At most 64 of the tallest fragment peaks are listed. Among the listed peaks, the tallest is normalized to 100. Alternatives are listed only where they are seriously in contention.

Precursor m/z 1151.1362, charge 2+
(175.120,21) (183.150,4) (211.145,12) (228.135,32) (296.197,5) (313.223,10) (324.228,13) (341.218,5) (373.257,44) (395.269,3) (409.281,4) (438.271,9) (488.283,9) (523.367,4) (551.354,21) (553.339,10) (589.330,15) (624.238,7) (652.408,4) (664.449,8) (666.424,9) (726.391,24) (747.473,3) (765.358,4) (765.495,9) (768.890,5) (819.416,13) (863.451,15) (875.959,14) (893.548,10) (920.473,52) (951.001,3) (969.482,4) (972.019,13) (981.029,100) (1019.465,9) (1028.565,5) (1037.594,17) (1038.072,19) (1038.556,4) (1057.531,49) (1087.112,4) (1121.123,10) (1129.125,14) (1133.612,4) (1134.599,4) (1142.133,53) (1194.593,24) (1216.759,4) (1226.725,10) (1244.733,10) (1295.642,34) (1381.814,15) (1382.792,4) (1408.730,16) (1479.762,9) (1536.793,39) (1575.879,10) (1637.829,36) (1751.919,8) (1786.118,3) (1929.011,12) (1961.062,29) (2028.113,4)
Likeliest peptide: AGVLPLLTGAITHHGHHTDVVR
Probability correct: 99%
Chemical formula: C102H165N33O28; Matched intensity: 85%; Bonds covered: 20 of 21; Organism: Homo sapiens; Measured neutral mass: 2300.258 Da
Peak labels: 175.120 y1; 183.150 int(LP-28); 211.145 int(LP); 228.135 b3; 313.223 a4; 324.228 int(LPL); 341.218 b4; 373.257 y3; 438.271 b5; 488.283 y4; 551.354 b6; 553.339 int(PLLTGA); 589.330 y5; 664.449 b7; 726.391 y6; 747.473 b8-18; 765.495 b8; 768.890 y14^2; 819.416 y15^2; 863.451 y7; 875.959 y16^2; 893.548 b10; 920.473 y8; 972.019 y18-18^2; 981.029 y18^2; 1028.565 y19-18^2; 1057.531 y9; 1087.112 y20^2; 1142.133 precursor-18^2; 1194.593 y10; 1226.725 b13-18; 1244.733 b13; 1295.642 y11; 1381.814 b14; 1408.730 y12; 1479.762 y13; 1536.793 y14; 1575.879 b16; 1637.829 y15; 1929.011 b19; 1961.062 y18; 2028.113 b20

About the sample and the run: Derived from Homo sapiens. enzyme=trypsin. The spectra were recorded with HCD fragmentation.